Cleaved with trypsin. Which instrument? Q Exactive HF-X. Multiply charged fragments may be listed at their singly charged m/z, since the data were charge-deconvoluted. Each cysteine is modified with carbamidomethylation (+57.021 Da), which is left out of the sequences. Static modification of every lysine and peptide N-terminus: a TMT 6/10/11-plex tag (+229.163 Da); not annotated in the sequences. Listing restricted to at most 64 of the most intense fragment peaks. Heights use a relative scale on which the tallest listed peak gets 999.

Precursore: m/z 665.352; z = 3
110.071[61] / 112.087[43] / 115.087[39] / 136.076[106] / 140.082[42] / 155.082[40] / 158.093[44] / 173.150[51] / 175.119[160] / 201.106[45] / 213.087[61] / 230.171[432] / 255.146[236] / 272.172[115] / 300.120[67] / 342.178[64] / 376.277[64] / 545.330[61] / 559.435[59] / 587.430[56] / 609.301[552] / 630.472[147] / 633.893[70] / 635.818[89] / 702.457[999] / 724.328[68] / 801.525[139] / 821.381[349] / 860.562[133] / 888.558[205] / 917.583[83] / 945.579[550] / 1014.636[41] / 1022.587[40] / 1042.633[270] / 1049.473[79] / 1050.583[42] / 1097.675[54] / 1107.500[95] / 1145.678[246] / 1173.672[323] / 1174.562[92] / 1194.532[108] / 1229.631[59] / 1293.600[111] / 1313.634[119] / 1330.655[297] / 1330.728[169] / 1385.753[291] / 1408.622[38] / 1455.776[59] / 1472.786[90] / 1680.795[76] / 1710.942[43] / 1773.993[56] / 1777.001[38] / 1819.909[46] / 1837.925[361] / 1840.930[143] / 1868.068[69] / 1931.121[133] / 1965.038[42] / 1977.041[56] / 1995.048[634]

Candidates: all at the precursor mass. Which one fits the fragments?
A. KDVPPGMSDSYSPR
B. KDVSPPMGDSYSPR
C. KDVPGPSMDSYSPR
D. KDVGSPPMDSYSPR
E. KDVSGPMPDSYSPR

Option E. Matched b and y ions by option: 10 for A, 11 for B, 10 for C, 13 for D and 15 for E.

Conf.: confident
Fragment ions: 175.119 -> y1, 272.172 -> y2, 609.301 -> y5, 724.328 -> y6, 821.381 -> y7, 1049.473 -> y9, 587.430 -> b1, 702.457 -> b2, 801.525 -> b3, 888.558 -> b4, 945.579 -> b5, 1042.633 -> b6, 1173.672 -> b7, 1385.753 -> b9, 1472.786 -> b10, 158.093 -> y1-NH3, 255.146 -> y2-NH3, 342.178 -> y3-NH3, 559.435 -> a1, 860.562 -> a4, 917.583 -> a5, 1014.636 -> a6, 1145.678 -> a7, 155.082 -> int. GP, 213.087 -> int. PD, 300.120 -> int. PDS, 112.087 -> immonium R-NH3, 136.076 -> immonium Y, 230.171 -> cleaved tag